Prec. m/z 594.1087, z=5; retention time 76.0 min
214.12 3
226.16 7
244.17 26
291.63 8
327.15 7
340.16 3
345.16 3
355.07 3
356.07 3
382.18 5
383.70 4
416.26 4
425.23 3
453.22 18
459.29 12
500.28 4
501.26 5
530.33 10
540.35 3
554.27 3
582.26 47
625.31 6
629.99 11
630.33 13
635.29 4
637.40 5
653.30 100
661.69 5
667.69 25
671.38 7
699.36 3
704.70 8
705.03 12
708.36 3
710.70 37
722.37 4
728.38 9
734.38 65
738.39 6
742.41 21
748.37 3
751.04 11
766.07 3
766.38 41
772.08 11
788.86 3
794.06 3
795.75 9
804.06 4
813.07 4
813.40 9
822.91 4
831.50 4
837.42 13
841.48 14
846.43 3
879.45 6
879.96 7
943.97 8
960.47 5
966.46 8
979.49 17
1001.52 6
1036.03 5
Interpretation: (pyro)-QRNAEALAELSESLRNRAEEWASKPK
Match probability: 0.99
PTMs: cyclisation to pyroglutamate on the N-terminus
Molecular formula: C126H204N40O43
Cleavages seen: 13 of 25
Source protein: Probable E3 ubiquitin-protein ligase IRF2BPL (IRF2BPL, Q9H1B7)
Protein's organism: Homo sapiens
Measured neutral mass: 2965.507 Da
Order not fixed by the main ion series: Q1-N3, S11-L14, R15-E20, S23-K24, P25-K26
Peaks accounted for: 226.16 = y2-H2O, 244.17 = y2, 291.63 = b5++, 327.15 = b6++, 382.18 = b3, 383.70 = b7++, 425.23 = a4, 453.22 = b4, 459.29 = y4, 530.33 = y5, 554.27 = a5, 582.26 = b5, 625.31 = a6, 629.99 = y16+++, 630.33 = y16+++ isotope, 635.29 = b6-H2O, 653.30 = b6, 667.69 = y17+++, 710.70 = y18+++, 734.38 = y19+++, 738.39 = a7, 748.37 = b14++, 751.04 = b20+++, 766.38 = b7, 772.08 = y20+++, 795.75 = y21+++, 813.07 = b21+++, 813.40 = b21+++ isotope, 837.42 = b8, 966.46 = b9

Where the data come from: organism=Homo sapiens. Recorded for this sample: strain: U2OS; treatment: untreated; time: 0 h; extract: His10-SUMO-2 conjugate purification (denaturing). Proteins were proteolysed with trypsin. Precursors were fragmented using HCD.